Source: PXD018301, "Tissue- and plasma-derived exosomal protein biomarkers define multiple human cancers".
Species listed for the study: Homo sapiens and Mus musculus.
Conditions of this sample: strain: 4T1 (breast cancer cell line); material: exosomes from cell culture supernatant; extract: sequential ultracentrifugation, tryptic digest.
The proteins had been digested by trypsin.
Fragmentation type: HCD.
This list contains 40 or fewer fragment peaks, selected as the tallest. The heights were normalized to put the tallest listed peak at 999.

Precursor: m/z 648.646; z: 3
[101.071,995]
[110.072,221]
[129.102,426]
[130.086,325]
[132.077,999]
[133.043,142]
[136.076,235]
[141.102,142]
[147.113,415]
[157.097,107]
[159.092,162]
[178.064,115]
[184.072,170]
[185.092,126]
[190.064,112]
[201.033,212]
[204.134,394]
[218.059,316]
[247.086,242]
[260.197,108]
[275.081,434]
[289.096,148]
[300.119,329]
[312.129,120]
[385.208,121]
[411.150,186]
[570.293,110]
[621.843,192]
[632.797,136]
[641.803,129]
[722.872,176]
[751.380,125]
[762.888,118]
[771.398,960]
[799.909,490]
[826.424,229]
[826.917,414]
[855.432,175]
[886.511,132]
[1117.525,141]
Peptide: [Carbamidomethyl]-GC[Carbamidomethyl]QPSDIENPRGSQTIK - doubtful, 15%; alternatively GC[Carbamidomethyl]QPSD[Carbamidomethyl]IENPRGSQTIK - doubtful, 15%; alternatively another sequence or form - leaning, 70%
Observed mass: 1942.916 Da
Identified fragments (first sequence): y1 at 147.113 | y2 at 260.197 | y8 at 886.511 | y11++ at 621.843 | y13++ at 722.872 | y14++ at 771.398 | b2 at 275.081 | y1-H2O at 129.102 | y1-NH3 at 130.086 | y14-NH3++ at 762.888 | y15-H2O++ at 826.424 | y15-NH3++ at 826.917 | a2 at 247.086 | internal PSD at 300.119 | imm Q at 101.071 | imm C(cam) at 133.043